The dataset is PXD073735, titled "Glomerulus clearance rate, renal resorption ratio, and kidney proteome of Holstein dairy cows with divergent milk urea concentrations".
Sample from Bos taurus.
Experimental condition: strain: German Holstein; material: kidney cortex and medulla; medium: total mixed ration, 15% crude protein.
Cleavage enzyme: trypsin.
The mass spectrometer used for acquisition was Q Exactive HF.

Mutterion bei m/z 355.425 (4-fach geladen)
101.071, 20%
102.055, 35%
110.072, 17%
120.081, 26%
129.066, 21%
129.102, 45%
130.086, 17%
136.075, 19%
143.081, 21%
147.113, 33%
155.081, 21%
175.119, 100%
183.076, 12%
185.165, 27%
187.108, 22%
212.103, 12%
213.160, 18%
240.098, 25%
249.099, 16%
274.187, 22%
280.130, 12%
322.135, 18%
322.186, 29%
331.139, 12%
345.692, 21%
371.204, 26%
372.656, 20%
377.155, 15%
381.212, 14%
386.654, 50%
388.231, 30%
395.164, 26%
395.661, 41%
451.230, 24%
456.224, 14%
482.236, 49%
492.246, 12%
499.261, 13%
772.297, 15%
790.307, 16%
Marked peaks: y1 = 175.119, y2 = 274.187, y3 = 388.231, b3 = 395.164, b5^2 = 331.139, b6 = 790.307, b6^2 = 395.661, y3-NH3 = 371.204, y4-NH3 = 499.261, b2-H2O = 249.099, b3-H2O = 377.155, b5-H2O^2 = 322.135, b6-H2O = 772.297, b6-H2O^2 = 386.654, a1 = 102.055, imm(Q) = 101.071, imm(H) = 110.072
Sequence: EHQHEEIQNVR (prob. 99%)
Chemical formula: C58H91N21O21; Theoretical neutral mass: 1417.6698 Da; Explained intensity: 48%; Protein's organism: Bos taurus